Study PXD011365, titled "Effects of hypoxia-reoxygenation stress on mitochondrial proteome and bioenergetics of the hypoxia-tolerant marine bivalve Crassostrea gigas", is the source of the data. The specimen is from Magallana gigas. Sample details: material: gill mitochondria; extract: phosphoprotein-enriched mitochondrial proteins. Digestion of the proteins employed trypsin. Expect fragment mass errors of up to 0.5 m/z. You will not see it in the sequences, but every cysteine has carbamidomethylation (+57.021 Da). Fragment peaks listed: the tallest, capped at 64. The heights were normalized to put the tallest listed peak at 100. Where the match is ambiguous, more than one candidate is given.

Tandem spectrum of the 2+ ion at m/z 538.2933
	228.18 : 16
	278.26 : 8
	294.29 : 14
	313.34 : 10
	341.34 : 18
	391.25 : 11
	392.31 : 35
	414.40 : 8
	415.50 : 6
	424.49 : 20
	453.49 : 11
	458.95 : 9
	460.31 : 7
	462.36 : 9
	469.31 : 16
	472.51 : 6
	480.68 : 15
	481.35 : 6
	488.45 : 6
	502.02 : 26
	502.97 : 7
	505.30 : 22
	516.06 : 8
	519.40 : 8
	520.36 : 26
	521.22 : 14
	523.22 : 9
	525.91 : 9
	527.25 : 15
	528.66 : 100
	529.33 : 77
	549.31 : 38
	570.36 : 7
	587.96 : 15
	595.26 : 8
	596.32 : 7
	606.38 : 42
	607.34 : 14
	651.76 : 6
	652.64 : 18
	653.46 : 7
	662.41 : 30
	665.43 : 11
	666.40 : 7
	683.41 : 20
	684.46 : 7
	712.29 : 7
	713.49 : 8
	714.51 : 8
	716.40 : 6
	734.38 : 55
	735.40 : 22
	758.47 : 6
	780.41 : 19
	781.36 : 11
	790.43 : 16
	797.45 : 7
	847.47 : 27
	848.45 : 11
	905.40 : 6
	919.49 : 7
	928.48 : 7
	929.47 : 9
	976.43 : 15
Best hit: VGEQISAMLK
How sure: very high, 98%
Competing matches: -
Modifications: none | Theoretical neutral mass: 1074.5743 Da | Mass error: -2.1 ppm | Cleavages seen: 8 of 9 | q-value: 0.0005 | Measured neutral mass: 1074.572 Da | Residues the ladder does not order: M8-L9
Fragment ions:
391.25,y3+
460.31,y8++
462.36,y4+
527.25,b5+
529.33,parent-H2O++
549.31,y5+
662.41,y6+
790.43,y7+
919.49,y8+
929.47,b9+
976.43,y9+